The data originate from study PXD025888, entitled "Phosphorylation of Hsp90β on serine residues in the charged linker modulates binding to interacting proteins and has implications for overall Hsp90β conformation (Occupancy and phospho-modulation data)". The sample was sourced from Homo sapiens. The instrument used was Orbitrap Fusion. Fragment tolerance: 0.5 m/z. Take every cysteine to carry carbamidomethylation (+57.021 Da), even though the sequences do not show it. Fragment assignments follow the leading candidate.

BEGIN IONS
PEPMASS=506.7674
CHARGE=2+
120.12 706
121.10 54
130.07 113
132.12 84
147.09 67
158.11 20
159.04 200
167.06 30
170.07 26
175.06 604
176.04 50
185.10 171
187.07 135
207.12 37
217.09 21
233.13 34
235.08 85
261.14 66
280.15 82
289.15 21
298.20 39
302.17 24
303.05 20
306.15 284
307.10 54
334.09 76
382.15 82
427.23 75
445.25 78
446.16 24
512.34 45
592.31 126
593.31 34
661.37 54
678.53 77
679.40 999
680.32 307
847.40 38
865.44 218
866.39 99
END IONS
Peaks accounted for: 185.10 = y1 +R[Label:13C(6)15N(4)]; 298.20 = y2 +L; 445.25 = y3 +F; 592.31 = y4 +F; 679.40 = y5 +S; 865.44 = y6 +W; 334.09 = b2 +FW; 167.06 = y1-H2O; 280.15 = y2-H2O; 427.23 = y3-H2O; 661.37 = y5-H2O; 847.40 = y6-H2O; 306.15 = a2; 159.04 = W immonium; 446.16 = y3 M+1; 593.31 = y4 M+1; 680.32 = y5 M+1; 866.39 = y6 M+1
Candidates, best first:
#1 FWSFFLR[Label:13C(6)15N(4)] (0.99)
PTMs: a heavy SILAC label on R7
Formula: C47[13C]6H67N7[15N]4O9
Theoretical neutral mass: 1011.5206 Da
Error: -0.3 ppm
Bond coverage: 6 of 6
Precursor neutral mass: 1011.520 Da